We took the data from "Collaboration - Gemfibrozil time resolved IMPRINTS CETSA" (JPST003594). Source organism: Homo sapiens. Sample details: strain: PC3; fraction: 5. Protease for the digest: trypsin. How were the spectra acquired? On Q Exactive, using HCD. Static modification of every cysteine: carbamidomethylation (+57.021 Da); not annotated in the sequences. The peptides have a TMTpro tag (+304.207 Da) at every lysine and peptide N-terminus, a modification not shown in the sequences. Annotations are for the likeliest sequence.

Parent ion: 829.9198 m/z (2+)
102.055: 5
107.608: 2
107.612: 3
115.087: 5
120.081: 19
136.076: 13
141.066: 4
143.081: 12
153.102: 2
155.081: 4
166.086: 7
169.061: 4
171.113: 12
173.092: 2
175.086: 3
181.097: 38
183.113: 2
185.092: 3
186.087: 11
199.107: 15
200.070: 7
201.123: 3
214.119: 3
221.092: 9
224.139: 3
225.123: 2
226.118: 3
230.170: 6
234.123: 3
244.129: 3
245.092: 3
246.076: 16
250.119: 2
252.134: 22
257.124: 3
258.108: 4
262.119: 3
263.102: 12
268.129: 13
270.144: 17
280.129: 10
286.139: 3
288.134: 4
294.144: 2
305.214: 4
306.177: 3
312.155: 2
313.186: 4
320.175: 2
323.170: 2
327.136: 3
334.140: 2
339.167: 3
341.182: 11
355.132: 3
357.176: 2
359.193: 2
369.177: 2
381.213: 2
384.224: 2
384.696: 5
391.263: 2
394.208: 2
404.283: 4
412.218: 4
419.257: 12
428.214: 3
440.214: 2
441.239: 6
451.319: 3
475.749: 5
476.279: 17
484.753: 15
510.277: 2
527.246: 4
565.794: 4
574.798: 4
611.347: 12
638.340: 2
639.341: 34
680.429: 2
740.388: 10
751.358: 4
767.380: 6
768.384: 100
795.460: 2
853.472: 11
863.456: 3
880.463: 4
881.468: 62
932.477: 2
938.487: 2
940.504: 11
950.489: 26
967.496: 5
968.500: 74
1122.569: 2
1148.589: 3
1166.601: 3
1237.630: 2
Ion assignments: 166.09 y1 +F; 280.13 y2 +N; 419.26 b1 +N; 476.28 b2 +G; 639.34 b3 +Y; 768.38 b4 +E; 881.47 b5 +L; 968.50 b6 +S; 1166.60 b8 +PT; 1237.63 b9 +A; 262.12 y2-H2O; 263.10 y2-NH3; 334.14 y3-NH3; 751.36 b4-NH3; 863.46 b5-H2O; 950.49 b6-H2O; 1148.59 b8-H2O; 391.26 a1; 611.35 a3; 740.39 a4; 853.47 a5; 940.50 a6; 115.09 int. AA-CO; 143.08 int. AA; 155.08 int. TA-H2O; 171.11 int. PT-CO; 173.09 int. TA; 181.10 int. PT-H2O; 183.11 int. LS-H2O; 185.09 int. SP; 186.09 int. AN; 199.11 int. PT; 201.12 int. LS; 214.12 int. AAA; 221.09 int. GY; 226.12 int. TAA-H2O; 244.13 int. TAA; 252.13 int. PTA-H2O; 257.12 int. AAN; 268.13 int. SPT-H2O; 270.14 int. PTA; 286.14 int. SPT; 341.18 int. PTAA; 357.18 int. SPTA; 412.22 int. PTAAA; 102.06 imm E; 120.08 imm F; 136.08 imm Y; 305.21 tag ion
ID: NGYELSPTAAANF, 99%
Mods: only the fixed ones; Formula: C68[13C]7H112N16[15N]2O24; Calculated monoisotopic mass: 1657.8272 Da; Error: -1.3 ppm; Protein: Proteasome subunit beta type-2 (PSMB2, P49721); Taxon: Homo sapiens; Peptide ends: one end was not made by the enzyme